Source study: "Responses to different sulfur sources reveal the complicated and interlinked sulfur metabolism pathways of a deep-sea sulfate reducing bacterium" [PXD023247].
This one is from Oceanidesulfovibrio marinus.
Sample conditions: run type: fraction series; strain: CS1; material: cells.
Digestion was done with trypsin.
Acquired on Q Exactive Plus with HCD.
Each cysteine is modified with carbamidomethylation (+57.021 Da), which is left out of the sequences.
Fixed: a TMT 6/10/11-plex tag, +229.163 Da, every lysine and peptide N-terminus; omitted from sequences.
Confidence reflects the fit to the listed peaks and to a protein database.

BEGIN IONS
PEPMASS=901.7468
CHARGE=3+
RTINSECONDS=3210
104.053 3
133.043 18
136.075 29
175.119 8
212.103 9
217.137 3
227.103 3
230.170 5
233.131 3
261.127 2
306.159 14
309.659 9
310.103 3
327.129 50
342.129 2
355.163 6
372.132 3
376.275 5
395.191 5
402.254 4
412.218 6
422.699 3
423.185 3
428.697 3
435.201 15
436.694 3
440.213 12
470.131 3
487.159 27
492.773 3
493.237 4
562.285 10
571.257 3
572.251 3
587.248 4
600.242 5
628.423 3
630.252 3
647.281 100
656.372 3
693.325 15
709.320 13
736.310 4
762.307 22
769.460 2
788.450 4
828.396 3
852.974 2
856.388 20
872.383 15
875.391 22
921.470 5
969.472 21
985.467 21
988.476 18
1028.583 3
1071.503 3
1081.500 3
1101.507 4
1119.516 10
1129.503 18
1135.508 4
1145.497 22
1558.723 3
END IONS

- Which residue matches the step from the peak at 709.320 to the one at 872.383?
  The gap comes to 163.063. The residue that fits is tyrosine (Y), residue mass 163.063.

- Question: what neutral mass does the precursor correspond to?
  Applying (m/z − 1.00728) × 3 yields 2702.219 Da.

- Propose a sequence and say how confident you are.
  TACM[Oxidation]YICPNDLMILDPDEMR
Estimated probability: 0.99

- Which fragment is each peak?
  [(104.05, "M immonium"), (133.04, "C(cam) immonium"), (136.08, "Y immonium"), (175.12, "y(1)"), (212.10, "int PN"), (230.17, "cleaved tag"), (306.16, "y(2)"), (327.13, "int PND"), (342.13, "int PDE"), (372.13, "int CPN"), (402.25, "b(2)"), (435.20, "y(3)"), (440.21, "int PNDL"), (487.16, "int CPND"), (562.29, "b(3)"), (571.26, "int PNDLM"), (630.25, "y(5)-17"), (647.28, "y(5)"), (709.32, "b(4)"), (762.31, "y(6)"), (872.38, "b(5)"), (875.39, "y(7)"), (921.47, "b(6)-64"), (985.47, "b(6)"), (988.48, "y(8)"), (1081.50, "b(7)-64"), (1101.51, "y(9)-18"), (1119.52, "y(9)"), (1145.50, "b(7)"), (1558.72, "y(13)")]

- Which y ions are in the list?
  y1, y2, y3, y5, y6, y7, y8, y9 and y13.

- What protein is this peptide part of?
  Adenylyl-sulfate reductase subunit beta (aprB, A0A6P1ZM66), residues 19 to 38.

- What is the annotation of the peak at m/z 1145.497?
  m/z: 1145.497 | Ion: b(7) | Description: the first 7 residues (TACMYIC), charge 1+